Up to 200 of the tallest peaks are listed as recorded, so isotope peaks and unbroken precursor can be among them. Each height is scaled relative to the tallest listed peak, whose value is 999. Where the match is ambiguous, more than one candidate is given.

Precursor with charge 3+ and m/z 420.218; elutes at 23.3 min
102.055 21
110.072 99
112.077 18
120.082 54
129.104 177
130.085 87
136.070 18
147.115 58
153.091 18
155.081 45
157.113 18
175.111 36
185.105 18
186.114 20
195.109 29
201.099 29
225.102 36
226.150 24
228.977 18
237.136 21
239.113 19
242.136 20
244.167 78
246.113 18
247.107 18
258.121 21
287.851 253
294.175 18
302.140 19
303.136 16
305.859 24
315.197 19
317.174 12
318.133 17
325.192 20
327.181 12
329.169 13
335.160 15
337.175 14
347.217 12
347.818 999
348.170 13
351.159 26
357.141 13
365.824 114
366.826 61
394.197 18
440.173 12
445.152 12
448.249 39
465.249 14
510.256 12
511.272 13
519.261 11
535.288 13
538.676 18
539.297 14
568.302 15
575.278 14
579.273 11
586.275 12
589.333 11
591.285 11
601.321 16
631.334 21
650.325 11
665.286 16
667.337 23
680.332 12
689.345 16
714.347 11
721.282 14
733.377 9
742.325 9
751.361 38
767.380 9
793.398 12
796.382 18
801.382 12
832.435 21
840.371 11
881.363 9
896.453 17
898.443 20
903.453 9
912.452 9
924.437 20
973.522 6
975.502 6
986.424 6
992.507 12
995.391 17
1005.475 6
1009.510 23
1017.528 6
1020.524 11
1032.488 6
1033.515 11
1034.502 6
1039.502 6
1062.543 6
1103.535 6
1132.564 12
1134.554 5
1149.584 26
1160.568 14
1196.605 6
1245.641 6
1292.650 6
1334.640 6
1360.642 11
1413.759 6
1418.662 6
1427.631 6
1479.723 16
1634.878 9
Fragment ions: 110.072 immonium H, 120.082 immonium F, 129.104 y1-H2O+, 130.085 y1-NH3+, 147.115 y1+, 448.249 y4+, 535.288 y5+, 650.325 y6+, 751.361 y7+, 793.398 b8-H2O+, 1032.488 y10+
Possible identities:
1) IIGSHTDSPGFK (very likely)
Modified residues: none | Bond coverage: 6 of 11 | Measured neutral mass: 1257.632 Da | Residues the ladder does not order: G3-H5, P9-F11

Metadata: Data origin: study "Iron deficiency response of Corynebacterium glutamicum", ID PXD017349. Sampled organism(s): Corynebacterium glutamicum ATCC 13032. Enzymatic digestion was performed using trypsin. The instrument was TripleTOF 6600.